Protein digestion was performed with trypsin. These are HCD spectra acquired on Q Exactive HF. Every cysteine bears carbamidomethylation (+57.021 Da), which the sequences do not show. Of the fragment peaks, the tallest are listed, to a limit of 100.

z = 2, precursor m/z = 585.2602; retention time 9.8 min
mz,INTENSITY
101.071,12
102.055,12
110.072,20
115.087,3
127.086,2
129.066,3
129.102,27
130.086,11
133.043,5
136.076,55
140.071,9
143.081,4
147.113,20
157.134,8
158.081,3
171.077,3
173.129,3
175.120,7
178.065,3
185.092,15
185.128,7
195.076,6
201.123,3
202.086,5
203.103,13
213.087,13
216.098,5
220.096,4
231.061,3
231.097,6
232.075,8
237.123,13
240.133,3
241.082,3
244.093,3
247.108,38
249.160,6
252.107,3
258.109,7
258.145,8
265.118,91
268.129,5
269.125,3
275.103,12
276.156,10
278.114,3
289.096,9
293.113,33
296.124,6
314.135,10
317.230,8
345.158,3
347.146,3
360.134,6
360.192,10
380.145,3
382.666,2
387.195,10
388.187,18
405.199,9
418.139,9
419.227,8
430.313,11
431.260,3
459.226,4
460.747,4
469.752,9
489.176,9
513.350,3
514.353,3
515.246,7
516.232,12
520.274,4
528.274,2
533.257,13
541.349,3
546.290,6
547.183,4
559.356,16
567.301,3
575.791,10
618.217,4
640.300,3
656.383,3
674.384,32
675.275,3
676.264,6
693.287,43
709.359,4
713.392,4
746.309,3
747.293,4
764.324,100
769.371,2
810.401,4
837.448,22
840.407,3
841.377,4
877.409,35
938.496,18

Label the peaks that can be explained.
147.11 is y_1 +K; 276.16 is y_2 +E; 405.20 is y_3 +E; 533.26 is y_4 +Q; 693.29 is y_5 +C; 347.15 is y_5 2+; 764.32 is y_6 +A; 382.67 is y_6 2+; 877.41 is y_7 +I; 293.11 is b_2 +EY; 129.10 is y_1-H2O; 130.09 is y_1-NH3; 258.15 is y_2-H2O; 515.25 is y_4-H2O; 516.23 is y_4-NH3; 675.28 is y_5-H2O; 676.26 is y_5-NH3; 746.31 is y_6-H2O; 747.29 is y_6-NH3; 275.10 is b_2-H2O; 388.19 is b_3-H2O; 459.23 is b_4-H2O; 102.06 is a_1; 265.12 is a_2; 157.13 is internal IA-CO; 185.13 is internal IA; 232.08 is internal AC; 258.11 is internal QE; 289.10 is internal CQ; 345.16 is internal IAC; 360.13 is internal ACQ; 418.14 is internal CQE; 489.18 is internal ACQE; 547.18 is internal CQEE; 101.07 is immonium Q; 133.04 is immonium C(cam); 136.08 is immonium Y

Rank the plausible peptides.
EYIACQEEK
P(correct): 0.99
Close rivals: none found

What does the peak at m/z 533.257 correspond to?
That's y_4 at m/z 533.257, in other words the last 4 residues (QEEK), charge 1+.

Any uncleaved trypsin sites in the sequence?
No missed cleavages.

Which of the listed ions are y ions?
y1, y2, y3, y4, y5, y6 and y7.